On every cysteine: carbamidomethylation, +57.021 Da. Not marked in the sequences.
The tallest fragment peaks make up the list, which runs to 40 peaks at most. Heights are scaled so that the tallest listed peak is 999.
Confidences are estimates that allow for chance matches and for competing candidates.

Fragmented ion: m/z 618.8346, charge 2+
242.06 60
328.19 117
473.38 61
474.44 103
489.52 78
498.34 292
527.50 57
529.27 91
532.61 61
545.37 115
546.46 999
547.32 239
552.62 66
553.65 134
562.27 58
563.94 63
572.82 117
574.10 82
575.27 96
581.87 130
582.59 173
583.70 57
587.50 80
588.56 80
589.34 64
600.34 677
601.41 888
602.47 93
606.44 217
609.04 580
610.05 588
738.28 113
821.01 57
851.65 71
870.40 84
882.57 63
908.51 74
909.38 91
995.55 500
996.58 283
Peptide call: LQSGICHLFR[Label:13C(6)] (firm)
Mods: a heavy SILAC label on R10
Elemental formula: C48[13C]6H87N17O14S
Theoretical neutral mass: 1235.6540 Da
Bonds covered: 6 of 9
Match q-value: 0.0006
Source protein: Aspartate--tRNA ligase, cytoplasmic (Dars1, Q922B2)
Protein positions: 198-207
Taxon: Mus musculus
Precursor neutral mass: 1235.655 Da
Order taken from the database: C6-L8, F9-R10
Labelled peaks: 328.19 -> y2 +FR[Label:13C(6)]; 738.28 -> y5 +CHL; 851.65 -> y6 +I; 908.51 -> y7 +G; 995.55 -> y8 +S; 498.34 -> y8^2; 562.27 -> y9^2 +Q; 242.06 -> b2 +LQ; 909.38 -> b8; 610.05 -> parent-H2O^2; 996.58 -> y8 iso1

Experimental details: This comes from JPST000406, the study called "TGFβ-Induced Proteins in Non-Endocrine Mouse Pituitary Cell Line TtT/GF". Sample organism: Mus musculus. Conditions of this sample: strain: TtT/GF; material: cultured cells; silac mix: vehicle (light) and TGFβ (heavy); fraction: fraction 24. Proteins were digested with trypsin. Measured on LTQ Orbitrap. The fragment scans are low resolution (about ±0.5 m/z).